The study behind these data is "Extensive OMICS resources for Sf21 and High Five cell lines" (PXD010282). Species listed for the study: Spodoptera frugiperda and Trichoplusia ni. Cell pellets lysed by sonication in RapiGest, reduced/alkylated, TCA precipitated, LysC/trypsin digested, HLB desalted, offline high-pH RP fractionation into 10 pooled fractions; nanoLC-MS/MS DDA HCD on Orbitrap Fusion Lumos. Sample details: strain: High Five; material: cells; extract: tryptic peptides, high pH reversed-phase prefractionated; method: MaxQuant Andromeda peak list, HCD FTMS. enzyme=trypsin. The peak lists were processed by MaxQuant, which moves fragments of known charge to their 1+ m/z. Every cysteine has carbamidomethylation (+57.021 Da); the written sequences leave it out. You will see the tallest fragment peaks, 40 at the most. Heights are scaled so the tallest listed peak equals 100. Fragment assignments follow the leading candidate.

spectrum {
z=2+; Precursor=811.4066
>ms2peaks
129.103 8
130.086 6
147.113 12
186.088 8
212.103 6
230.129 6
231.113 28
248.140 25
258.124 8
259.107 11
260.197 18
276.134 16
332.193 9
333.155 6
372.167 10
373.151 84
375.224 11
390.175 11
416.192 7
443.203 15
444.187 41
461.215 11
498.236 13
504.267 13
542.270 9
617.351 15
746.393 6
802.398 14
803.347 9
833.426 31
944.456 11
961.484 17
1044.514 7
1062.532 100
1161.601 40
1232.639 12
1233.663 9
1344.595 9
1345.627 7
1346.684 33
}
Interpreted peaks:
y1-H2O	129.103
y1-NH3	130.086
y1	147.113
int(NA)	186.088
a2	248.140
b2-H2O	258.124
b2-NH3	259.107
y2	260.197
b2	276.134
int(FNA)	333.155
b3-H2O	372.167
b3-NH3	373.151
y3	375.224
b3	390.175
b4-H2O	443.203
b4-NH3	444.187
b4	461.215
y4	504.267
b5-H2O	542.270
y5	617.351
y6	746.393
p-H2O^2+	802.398
y7	833.426
y8-NH3	944.456
y8	961.484
y9-H2O	1044.514
y9	1062.532
y10	1161.601
y11	1232.639
y12	1346.684
Hits: {"QFNAVTQSELEDLK": 0.99}
Modified residues: none
Chemical formula: C70H112N18O26
Theoretical neutral mass: 1620.7995 Da
Intensity explained: 86%
Order taken from the database: Q1-F2